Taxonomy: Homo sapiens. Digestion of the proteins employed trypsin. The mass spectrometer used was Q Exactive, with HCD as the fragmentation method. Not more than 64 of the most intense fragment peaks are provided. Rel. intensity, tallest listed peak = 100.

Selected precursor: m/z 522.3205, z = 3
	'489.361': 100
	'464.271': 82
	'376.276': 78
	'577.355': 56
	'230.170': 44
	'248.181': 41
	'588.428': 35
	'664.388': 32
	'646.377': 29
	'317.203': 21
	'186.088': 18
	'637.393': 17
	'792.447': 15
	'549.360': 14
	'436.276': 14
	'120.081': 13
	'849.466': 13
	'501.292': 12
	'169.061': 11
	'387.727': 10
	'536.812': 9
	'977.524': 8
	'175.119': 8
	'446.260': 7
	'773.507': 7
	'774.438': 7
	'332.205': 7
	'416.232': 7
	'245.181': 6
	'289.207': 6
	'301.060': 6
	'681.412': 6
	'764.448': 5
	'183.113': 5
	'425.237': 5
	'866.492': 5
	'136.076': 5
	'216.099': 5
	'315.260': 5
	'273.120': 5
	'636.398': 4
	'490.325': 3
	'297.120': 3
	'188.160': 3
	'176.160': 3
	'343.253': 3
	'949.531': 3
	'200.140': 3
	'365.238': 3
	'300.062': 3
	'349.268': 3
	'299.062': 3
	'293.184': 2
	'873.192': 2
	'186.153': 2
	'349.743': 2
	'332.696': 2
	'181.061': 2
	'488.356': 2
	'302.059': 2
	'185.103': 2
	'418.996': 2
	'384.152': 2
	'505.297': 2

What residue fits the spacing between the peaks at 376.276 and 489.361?
The residue matching the gap of 113.085 is leucine or isoleucine (L/I), residue mass 113.084.

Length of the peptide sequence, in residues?
Length: 10 residues.

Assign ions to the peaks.
ion	m/z
y1 +K(tmt)	376.276
y2 +L	489.361
y2^2+	245.181
y3 +V	588.428
y5 +GQ	773.507
b1 +(tmt)-S	317.203
b2 +F	464.271
b3 +L	577.355
b4 +S	664.388
b5 +Q	792.447
b6 +G	849.466
b7 +Q	977.524
b2-H2O	446.260
b4-H2O	646.377
b5-H2O	774.438
a1	289.207
a2	436.276
a3	549.360
a5	764.448
a7	949.531
internal QG	186.088
internal SQ	216.099
internal SQG	273.120
imm. F	120.081
cleaved tag	230.170

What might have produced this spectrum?
* (tmt)-SFLSQGQVLK(tmt): 0.99

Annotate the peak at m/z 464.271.
At m/z 464.271 the ion is b2, which denotes the first 2 residues (SF), charge 1+.